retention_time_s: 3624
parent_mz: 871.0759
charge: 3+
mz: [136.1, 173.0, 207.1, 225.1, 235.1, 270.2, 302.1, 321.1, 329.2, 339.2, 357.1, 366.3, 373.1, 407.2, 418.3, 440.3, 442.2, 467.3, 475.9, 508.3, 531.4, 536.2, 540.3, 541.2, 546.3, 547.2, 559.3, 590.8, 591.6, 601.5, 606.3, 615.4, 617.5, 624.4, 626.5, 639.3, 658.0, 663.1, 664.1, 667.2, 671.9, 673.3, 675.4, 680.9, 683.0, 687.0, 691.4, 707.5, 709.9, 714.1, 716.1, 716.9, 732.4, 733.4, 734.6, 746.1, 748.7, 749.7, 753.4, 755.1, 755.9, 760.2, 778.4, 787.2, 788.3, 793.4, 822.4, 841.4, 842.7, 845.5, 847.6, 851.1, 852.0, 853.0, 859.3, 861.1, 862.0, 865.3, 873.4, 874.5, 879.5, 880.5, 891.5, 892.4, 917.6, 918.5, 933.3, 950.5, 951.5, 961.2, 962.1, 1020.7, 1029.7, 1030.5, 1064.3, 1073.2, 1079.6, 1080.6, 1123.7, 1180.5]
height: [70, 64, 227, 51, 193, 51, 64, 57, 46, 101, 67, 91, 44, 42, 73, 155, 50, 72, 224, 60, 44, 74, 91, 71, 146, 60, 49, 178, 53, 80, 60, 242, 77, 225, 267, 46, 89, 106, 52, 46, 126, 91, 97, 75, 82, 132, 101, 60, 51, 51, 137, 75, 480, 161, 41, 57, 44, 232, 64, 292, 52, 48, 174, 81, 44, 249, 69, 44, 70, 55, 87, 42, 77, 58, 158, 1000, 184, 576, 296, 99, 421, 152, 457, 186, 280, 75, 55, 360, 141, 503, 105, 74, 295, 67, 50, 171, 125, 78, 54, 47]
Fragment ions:
418.3  y3 +RDK
546.3  y4 +Q
675.4  y5 +E
732.4  y6 +G
879.5  y7 +F
440.3  y7^2
950.5  y8 +A
475.9  y8^2
1079.6  y9 +E
540.3  y9^2
590.8  y10^2 +T
626.5  y11^2 +A
683.0  y12^2 +I
755.1  y14^2 +GS
861.1  y16^2 +PD
917.6  y17^2 +I
961.2  y18^2 +S
1029.7  y19^2 +H
687.0  y19^3
1073.2  y20^2 +S
1123.7  y21^2 +T
749.7  y21^3
793.4  y22^3 +M
847.6  y23^3 +Y
235.1  b2 +AY
467.3  b4 +MT
691.4  b6 +SH
778.4  b7 +S
891.5  b8 +I
624.4  b12^2
673.3  b6-H2O
873.4  b8-H2O
615.4  b12-H2O^2
671.9  b13-H2O^2
207.1  a2
865.3  prec-H2O^3
136.1  imm. Y
547.2  y4 M+1
733.4  y6 M+1
874.5  b8-H2O M+1
880.5  y7 M+1
892.4  b8 M+1
951.5  y8 M+1
1080.6  y9 M+1
Likeliest peptide: AYMTSHSIPDGSIATEAFGEQRDK
Assignment confidence: very high
Competing matches: n/a
Modifications: none | Chemical formula: C111H171N31O40S | Calculated monoisotopic mass: 2610.2020 Da | Mass error: +1.5 ppm | Bonds covered: 19 of 23 | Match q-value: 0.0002 | Measured neutral mass: 2610.206 Da

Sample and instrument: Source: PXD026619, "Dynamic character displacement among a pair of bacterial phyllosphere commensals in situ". The study's record names Rhizobium sp. Leaf68 and Sphingomonas sp. Leaf257. Protease for the digest: trypsin. Instrument = Orbitrap Fusion; fragmentation = HCD. Fragment tolerance: 0.5 m/z.